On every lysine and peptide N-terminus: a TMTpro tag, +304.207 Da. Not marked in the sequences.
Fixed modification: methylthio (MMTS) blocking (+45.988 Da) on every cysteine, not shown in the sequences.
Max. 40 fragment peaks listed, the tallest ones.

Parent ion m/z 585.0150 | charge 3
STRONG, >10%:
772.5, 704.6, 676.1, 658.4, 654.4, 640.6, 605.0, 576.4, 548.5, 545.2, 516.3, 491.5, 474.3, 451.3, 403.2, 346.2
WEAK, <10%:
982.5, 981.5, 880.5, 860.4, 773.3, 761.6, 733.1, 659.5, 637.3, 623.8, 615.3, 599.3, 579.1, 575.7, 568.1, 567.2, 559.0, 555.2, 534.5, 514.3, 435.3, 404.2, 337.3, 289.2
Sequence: DGVPVPLIIAAGGGGR
Confidence: 99%
PTMs: only the fixed ones
Theoretical neutral mass: 1752.0219 Da
Precursor mass error: +0.7 ppm
Matched intensity: 83%
Cleavages seen: 10 of 15
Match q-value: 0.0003
Fragment assignments: y3 (289.2) | y4 (346.2) | y5 (403.2) | y5 M+1 (404.2) | y6 (474.3) | y11²⁺ (491.5) | y7 (545.2) | b8²⁺ (548.5) | b3 (576.4) | p-H2O³⁺ (579.1) | b9²⁺ (605.0) | b10²⁺ (640.6) | y8 (658.4) | y8 M+1 (659.5) | b11²⁺ (676.1) | b12²⁺ (704.6) | b13²⁺ (733.1) | b14²⁺ (761.6) | b5 (772.5) | b5 M+1 (773.3) | y11 (981.5) | b7 (982.5)

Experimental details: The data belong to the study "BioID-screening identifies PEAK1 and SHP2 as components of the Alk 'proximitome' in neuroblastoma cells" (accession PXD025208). Taxonomy: Homo sapiens. Recorded for this sample: strain: neuroblastoma cell line expressing inducible ALK-BirA*; material: cells; extract: streptavidin pull-down of biotinylated proteins. The peptides result from digestion with trypsin. The mass spectrometer used was Orbitrap Fusion Lumos, with CID as the fragmentation method. Low-resolution MS/MS; allow 0.5 m/z on fragment masses.